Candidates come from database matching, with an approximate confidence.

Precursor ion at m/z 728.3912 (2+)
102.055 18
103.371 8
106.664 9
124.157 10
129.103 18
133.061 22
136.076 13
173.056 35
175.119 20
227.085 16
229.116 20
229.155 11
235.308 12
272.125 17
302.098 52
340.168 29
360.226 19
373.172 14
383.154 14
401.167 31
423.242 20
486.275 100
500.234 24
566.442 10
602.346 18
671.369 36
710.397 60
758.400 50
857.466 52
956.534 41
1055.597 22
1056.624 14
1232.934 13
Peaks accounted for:
- y4, 360.226
- y7, 671.369
- y8, 758.400
- y9, 857.466
- y10, 956.534
- y11, 1055.597
- b2, 173.056
- b3, 302.098
- b4, 401.167
- b5, 500.234
- y1-H2O, 129.103
- y2-NH3, 229.155
- b4-H2O, 383.154
- a4, 373.172
- int. EV, 229.116
- int. DVG, 272.125
- Imm-E, 102.055
Peptide matches:
  GDEVVVVSPDVGGVK (99%)
Theoretical neutral mass: 1454.7617 Da | Error: +4.2 ppm | Share of listed intensity explained: 56% | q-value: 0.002 | Neutral mass: 1454.768 Da | Order not shown by the fragments: G1-D2, P9-V11, G12-K15

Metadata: Peptides were generated by digestion with trypsin. Data were collected with HCD fragmentation on Q Exactive HF.